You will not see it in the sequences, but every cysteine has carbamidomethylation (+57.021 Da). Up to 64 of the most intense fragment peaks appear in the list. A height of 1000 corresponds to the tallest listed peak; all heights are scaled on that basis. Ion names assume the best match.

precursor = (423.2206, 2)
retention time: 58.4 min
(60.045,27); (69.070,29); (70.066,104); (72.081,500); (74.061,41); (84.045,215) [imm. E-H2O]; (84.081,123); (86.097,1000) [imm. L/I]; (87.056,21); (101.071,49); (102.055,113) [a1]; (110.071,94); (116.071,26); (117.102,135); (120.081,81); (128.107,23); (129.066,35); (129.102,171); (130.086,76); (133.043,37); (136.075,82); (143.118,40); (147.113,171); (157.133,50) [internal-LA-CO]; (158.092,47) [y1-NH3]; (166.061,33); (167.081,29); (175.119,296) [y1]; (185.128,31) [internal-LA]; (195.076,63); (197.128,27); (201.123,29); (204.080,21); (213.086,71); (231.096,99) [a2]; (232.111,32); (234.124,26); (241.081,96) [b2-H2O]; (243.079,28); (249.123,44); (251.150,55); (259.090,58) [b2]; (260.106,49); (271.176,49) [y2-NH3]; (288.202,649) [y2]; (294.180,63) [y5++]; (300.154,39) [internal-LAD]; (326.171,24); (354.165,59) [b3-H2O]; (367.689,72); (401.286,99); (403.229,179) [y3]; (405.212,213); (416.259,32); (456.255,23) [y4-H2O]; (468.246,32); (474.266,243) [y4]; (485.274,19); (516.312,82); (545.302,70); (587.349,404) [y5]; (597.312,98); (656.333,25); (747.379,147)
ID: EELADLR
Confidence: 0.98
Molecular formula: C35H60N10O14; Calculated monoisotopic mass: 844.4290 Da; Precursor mass error: -2.8 ppm; Share of listed intensity explained: 53%; Bonds covered: 5 of 6; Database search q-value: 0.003; Protein's organism: Mus musculus

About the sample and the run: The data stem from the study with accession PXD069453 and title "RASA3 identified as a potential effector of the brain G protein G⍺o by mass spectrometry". The sample is from Mus musculus. Whole brain lysate pretreated with GDP or GTPγS; anti-Gαo or control IgG crosslinked-bead IP; short SDS-PAGE gel plug, in-gel trypsin digestion; nanoACQUITY UPLC C18, Q Exactive Plus DDA HCD. Recorded for this sample: material: whole brain lysate immunoprecipitate; treatment: anti-Gαo IP, GTPγS; dose: 100 µM nucleotide; extract: gel plug in-gel tryptic digest. Protease: trypsin. MS instrument: Q Exactive Plus.